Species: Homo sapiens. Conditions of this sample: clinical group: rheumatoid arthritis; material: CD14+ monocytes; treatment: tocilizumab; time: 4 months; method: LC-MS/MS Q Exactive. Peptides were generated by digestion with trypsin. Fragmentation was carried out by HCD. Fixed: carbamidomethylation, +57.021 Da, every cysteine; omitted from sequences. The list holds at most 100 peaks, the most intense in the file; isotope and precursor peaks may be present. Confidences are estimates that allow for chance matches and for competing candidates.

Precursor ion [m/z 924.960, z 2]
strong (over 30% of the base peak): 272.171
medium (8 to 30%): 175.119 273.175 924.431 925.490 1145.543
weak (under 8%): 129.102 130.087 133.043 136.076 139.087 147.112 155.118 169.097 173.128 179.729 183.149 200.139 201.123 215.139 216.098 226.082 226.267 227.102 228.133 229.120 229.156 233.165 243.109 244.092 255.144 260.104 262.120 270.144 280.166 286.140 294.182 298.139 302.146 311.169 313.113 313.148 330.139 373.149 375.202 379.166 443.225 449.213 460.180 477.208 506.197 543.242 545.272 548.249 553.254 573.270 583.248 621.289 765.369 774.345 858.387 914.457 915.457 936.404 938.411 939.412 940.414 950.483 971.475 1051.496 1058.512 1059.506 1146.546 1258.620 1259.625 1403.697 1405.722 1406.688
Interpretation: ISQNFLSSINEDIDPR at M+1
Confidence: very likely
Monoisotopic mass: 1846.9061 Da; Backbone bonds with an ion: 9 of 15; Protein's organism: Homo sapiens; Measured neutral mass: 1847.905 Da (M+1 peak); Order taken from the database: I1-S2, Q3-N4, N10-D14
Fragment matches: 173.128 = a2; 175.119 = y1; 200.139 = int IN-CO; 201.123 = b2; 216.098 = int SQ; 226.082 = int NE-H2O; 228.133 = int IN; 229.120 = int DI; 243.109 = int QN; 244.092 = int NE; 255.144 = y2-NH3; 262.120 = int NF; 272.171 = y2; 273.175 = y2 isotope; 311.169 = b3-H2O; 330.139 = int SQN; 375.202 = int NFL; 443.225 = b4; 477.208 = int SQNF; 573.270 = y10^2; 858.387 = y7; 971.475 = y8; 1058.512 = y9; 1059.506 = y9 isotope; 1145.543 = y10; 1146.546 = y10 isotope; 1258.620 = y11; 1259.625 = y11 isotope